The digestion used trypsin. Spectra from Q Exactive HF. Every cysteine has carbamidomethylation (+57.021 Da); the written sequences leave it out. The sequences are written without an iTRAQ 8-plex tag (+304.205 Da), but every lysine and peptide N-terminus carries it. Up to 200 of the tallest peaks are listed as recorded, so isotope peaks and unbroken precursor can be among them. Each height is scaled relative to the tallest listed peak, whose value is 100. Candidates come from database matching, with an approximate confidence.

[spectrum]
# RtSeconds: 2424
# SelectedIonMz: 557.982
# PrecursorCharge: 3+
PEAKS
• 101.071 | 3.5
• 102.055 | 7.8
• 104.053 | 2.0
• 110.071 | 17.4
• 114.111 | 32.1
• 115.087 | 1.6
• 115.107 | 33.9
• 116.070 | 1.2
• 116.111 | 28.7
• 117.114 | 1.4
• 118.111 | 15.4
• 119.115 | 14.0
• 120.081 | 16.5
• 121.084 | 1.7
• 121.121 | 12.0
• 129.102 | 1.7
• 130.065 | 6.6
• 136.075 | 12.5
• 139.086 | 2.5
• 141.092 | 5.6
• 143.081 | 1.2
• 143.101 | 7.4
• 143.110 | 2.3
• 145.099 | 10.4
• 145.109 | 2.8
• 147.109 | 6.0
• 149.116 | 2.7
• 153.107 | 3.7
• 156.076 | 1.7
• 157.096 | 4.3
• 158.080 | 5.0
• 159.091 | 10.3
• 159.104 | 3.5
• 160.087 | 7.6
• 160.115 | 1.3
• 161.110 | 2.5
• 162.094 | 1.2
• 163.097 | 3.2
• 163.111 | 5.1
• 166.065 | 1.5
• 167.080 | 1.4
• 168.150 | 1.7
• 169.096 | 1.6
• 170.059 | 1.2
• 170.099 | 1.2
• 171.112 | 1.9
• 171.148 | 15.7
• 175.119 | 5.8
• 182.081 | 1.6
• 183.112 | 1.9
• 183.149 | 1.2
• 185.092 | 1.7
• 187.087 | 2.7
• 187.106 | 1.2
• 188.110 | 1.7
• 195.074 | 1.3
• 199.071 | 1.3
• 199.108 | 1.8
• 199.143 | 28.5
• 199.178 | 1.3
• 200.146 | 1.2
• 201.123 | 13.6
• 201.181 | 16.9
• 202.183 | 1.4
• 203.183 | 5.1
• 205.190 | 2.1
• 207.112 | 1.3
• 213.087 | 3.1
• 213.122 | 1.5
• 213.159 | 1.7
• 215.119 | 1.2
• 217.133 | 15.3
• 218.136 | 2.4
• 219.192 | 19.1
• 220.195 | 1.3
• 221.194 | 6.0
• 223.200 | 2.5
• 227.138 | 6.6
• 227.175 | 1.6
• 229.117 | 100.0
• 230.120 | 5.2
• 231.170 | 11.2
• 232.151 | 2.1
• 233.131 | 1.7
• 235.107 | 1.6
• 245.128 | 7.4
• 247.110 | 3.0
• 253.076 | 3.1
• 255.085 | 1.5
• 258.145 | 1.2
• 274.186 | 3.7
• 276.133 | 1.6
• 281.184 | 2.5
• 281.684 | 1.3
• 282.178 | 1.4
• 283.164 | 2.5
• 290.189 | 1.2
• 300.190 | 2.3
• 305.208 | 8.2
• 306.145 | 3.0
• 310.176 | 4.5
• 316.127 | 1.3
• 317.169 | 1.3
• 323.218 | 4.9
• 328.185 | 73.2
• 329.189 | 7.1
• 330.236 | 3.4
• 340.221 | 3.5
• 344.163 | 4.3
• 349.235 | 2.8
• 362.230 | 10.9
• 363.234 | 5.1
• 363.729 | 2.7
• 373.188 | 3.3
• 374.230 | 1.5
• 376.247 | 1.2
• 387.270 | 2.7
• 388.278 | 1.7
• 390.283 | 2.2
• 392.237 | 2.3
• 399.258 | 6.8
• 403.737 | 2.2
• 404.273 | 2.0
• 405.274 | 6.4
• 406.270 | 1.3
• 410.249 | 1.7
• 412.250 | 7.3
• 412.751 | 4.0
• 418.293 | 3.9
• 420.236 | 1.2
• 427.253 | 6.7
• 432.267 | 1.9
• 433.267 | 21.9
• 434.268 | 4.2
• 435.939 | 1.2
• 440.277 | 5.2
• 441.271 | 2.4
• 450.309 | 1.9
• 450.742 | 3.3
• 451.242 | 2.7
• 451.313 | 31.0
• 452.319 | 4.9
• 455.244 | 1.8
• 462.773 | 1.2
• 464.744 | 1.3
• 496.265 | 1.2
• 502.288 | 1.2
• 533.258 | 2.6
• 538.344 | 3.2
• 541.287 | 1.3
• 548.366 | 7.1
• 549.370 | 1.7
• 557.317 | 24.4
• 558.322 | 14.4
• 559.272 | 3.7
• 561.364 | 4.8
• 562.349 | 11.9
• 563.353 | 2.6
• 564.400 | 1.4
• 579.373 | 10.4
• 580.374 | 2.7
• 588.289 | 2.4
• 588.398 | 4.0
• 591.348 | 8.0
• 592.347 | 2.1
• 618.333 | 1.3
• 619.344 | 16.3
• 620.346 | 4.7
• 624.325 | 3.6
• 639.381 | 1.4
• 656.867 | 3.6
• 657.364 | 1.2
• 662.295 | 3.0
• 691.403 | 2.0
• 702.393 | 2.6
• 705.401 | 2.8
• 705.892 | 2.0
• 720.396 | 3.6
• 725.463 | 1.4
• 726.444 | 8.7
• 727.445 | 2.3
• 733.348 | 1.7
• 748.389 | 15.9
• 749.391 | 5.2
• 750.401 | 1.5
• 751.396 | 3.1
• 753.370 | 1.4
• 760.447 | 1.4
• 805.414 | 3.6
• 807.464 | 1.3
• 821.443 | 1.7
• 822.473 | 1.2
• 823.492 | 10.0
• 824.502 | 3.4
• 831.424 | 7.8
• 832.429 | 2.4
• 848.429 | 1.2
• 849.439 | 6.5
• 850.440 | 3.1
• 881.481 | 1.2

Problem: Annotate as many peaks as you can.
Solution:
- y1, 451.31
- y2, 579.37
- y2^2, 290.19
- y3, 726.44
- y3^2, 363.73
- y4, 823.49
- y4^2, 412.25
- y5^2, 462.77
- b1, 362.23
- b2, 433.27
- b3, 619.34
- b4, 748.39
- b5, 849.44
- y2-18, 561.36
- y2-17, 562.35
- y4-17^2, 403.74
- b5-18, 831.42
- a2, 405.27
- a3, 591.35
- a4, 720.40
- a5, 821.44
- PFQ internal, 373.19
- Imm-Q, 101.07
- Imm-E, 102.06
- Imm-W, 159.09
- cleaved tag, 305.21
- reporter ion, 114.11
- reporter ion, 115.11
- reporter ion, 116.11
- reporter ion, 117.11
- reporter ion, 118.11
- reporter ion, 119.12
- reporter ion, 121.12
- b1 isotope, 363.23
- y4^2 isotope, 412.75
- b2 isotope, 434.27
- y1 isotope, 452.32
- y2-17 isotope, 563.35
- y2 isotope, 580.37
- a3 isotope, 592.35
- b3 isotope, 620.35
- y3 isotope, 727.45
- b4 isotope, 749.39
- b4 2nd isotope, 750.40
- y4 isotope, 824.50
- b5-18 isotope, 832.43
- b5 isotope, 850.44

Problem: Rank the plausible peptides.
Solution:
1. GAWETPFQK [very strong, 99%]

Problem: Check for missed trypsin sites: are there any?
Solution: No site was missed.

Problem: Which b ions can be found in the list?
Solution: b1, b2, b3, b4 and b5.